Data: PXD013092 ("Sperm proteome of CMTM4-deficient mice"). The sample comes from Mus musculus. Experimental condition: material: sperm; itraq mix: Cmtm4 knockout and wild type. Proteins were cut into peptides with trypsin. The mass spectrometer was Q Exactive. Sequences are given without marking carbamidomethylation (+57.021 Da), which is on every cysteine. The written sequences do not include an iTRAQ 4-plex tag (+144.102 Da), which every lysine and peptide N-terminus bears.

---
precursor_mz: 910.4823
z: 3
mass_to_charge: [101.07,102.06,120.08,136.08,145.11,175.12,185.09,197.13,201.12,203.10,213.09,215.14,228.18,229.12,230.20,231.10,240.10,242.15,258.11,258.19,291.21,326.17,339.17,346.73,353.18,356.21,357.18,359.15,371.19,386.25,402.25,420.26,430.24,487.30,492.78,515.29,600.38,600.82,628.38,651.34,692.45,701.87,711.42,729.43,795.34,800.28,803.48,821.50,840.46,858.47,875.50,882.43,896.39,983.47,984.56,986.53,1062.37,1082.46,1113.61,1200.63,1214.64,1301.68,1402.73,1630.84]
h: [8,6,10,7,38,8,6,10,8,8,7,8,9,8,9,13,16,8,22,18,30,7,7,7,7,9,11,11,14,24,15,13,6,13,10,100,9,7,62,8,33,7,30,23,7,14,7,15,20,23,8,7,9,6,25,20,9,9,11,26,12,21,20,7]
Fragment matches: 291.21 -> y1+ +K, 420.26 -> y2+ +E, 692.45 -> y3+ +K, 346.73 -> y3++, 821.50 -> y4+ +E, 984.56 -> y5+ +Y, 492.78 -> y5++, 1113.61 -> y6+ +E, 1200.63 -> y7+ +S, 600.82 -> y7++, 1301.68 -> y8+ +T, 651.34 -> y8++, 1402.73 -> y9+ +T, 701.87 -> y9++, 1630.84 -> y11+ +DI, 258.19 -> b1+ +I, 386.25 -> b2+ +Q, 515.29 -> b3+ +E, 628.38 -> b4+ +I, 729.43 -> b5+ +T, 858.47 -> b6+ +E, 986.53 -> b7+ +Q, 1214.64 -> b9+ +LD, 402.25 -> y2-H2O+, 803.48 -> y4-H2O+, 711.42 -> b5-H2O+, 840.46 -> b6-H2O+, 230.20 -> a1+, 487.30 -> a3+, 600.38 -> a4+, 185.09 -> internal-TT-H2O, 197.13 -> internal-IT-H2O, 201.12 -> internal-LD-CO, 203.10 -> internal-TT, 213.09 -> internal-TE-H2O, 215.14 -> internal-IT, 229.12 -> internal-LD, 231.10 -> internal-TE, 240.10 -> internal-QE-H2O, 242.15 -> internal-QL, 258.11 -> internal-QE, 353.18 -> internal-QEI-H2O, 357.18 -> internal-QLD, 359.15 -> internal-TEQ, 371.19 -> internal-QEI, 101.07 -> Q immonium, 102.06 -> E immonium, 136.08 -> Y immonium, 145.11 -> cleaved tag
Best match: IQEITEQLDITTSEYEKEK (prob. 99%)
Modified residues: only the fixed ones | Theoretical neutral mass: 2728.4384 Da | Protein's organism: Mus musculus | Neutral mass: 2728.425 Da | Order taken from the database: none